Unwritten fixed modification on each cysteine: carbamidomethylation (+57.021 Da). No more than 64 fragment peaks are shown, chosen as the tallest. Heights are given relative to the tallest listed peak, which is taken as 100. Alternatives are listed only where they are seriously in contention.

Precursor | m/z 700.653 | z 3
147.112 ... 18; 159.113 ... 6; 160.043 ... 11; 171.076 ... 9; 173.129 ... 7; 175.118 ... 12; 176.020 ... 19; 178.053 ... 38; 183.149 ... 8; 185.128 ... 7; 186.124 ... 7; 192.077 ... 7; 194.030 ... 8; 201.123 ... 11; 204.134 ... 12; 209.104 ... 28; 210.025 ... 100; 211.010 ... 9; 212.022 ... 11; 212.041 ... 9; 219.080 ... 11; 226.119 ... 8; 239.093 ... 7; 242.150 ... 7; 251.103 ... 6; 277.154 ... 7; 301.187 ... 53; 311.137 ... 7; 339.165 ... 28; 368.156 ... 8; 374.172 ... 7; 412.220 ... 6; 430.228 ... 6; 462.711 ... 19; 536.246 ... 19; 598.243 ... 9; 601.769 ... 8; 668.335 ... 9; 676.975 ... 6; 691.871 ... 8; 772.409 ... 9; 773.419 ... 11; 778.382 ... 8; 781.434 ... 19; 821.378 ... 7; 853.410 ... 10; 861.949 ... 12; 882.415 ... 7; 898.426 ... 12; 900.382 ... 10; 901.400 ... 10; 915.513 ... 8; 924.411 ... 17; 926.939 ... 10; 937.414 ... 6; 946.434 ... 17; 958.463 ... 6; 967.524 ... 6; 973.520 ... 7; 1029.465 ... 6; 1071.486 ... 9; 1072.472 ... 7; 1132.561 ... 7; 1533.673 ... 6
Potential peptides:
1. AHEARETEFMTETHEPGK - 99%
Mods: none | Molecular formula: C88H134N26O32S | Calculated mass: 2098.9378 Da | Cleavages seen: 11 of 17 | Source protein: Oleosin 20.3 kDa (OL2, Q42431) | Location: 169-186 | Precursor neutral mass: 2098.937 Da
Assigned peaks:
- 147.112: y1+
- 204.134: y2+
- 301.187: y3+
- 430.228: y4+
- 668.335: y6+
- 898.426: y8+
- 1029.465: y9+
- 946.434: y16++
- 676.975: y17+++
- 209.104: b2+
- 924.411: b8+
- 462.711: b8++
- 1071.486: b9+
- 536.246: b9++
- 601.769: b10++
- 1533.673: b13+
- 900.382: b15++
- 186.124: y2-H2O+
- 412.220: y4-H2O+
- 937.414: y16-H2O++
- 368.156: int(ETH)

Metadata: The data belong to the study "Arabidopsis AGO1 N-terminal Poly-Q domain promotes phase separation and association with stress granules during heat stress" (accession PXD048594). The analysed material came from Arabidopsis thaliana. The sample: material: seedlings, GFP immunoprecipitate. Digestion protease: trypsin. Instrument for these spectra: Q Exactive Plus.